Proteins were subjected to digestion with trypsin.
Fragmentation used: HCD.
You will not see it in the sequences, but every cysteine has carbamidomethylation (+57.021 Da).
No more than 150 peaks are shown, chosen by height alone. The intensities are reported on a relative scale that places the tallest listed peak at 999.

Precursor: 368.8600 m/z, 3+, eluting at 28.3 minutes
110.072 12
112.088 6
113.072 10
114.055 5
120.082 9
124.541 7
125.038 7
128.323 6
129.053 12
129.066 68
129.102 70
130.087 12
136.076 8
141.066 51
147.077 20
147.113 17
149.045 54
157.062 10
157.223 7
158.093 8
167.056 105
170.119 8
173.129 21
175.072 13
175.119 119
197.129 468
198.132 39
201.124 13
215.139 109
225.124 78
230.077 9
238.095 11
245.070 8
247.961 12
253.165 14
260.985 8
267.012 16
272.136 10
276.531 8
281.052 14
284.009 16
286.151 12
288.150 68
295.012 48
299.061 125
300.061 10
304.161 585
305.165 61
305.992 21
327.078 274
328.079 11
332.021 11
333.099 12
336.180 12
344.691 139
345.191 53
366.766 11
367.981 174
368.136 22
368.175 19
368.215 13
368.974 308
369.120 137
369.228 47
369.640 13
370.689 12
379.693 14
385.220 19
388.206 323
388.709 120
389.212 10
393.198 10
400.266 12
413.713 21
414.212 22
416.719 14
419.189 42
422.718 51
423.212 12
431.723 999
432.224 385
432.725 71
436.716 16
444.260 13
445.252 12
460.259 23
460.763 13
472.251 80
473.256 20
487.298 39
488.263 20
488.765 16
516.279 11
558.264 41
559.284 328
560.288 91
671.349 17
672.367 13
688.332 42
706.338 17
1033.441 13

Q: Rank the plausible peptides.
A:
#1 ELSSLRDQ[Deamidated]R	0.99

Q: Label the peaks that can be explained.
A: 112.088 [Imm-R-NH3] | 147.077 [int SS-CO] | 157.062 [int SS-H2O] | 158.093 [y1-NH3+] | 173.129 [int LS-CO] | 175.072 [int SS] | 175.119 [y1+] | 201.124 [int LS] | 215.139 [a2+] | 225.124 [b2-H2O+] | 272.136 [int RD] | 286.151 [y2-H2O+] | 288.150 [y4++] | 304.161 [y2+] | 305.165 [y2+ isotope] | 336.180 [y5-NH3++] | 344.691 [y5++] | 345.191 [y5++ isotope] | 379.693 [y6-NH3++] | 385.220 [int LRD] | 388.206 [y6++] | 388.709 [y6++ isotope] | 389.212 [y6++ 2nd isotope] | 419.189 [y3+] | 422.718 [y7-H2O++] | 423.212 [y7-NH3++] | 431.723 [y7++] | 432.224 [y7++ isotope] | 432.725 [y7++ 2nd isotope] | 444.260 [int SSLR] | 472.251 [int SLRD] | 473.256 [int SLRD isotope] | 488.263 [y8++] | 488.765 [y8++ isotope] | 558.264 [y4-NH3+] | 671.349 [y5-NH3+]

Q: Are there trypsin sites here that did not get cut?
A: 1 in total, after R6.

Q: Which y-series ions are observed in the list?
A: y1, y2, y3, y4, y5, y6, y7 and y8.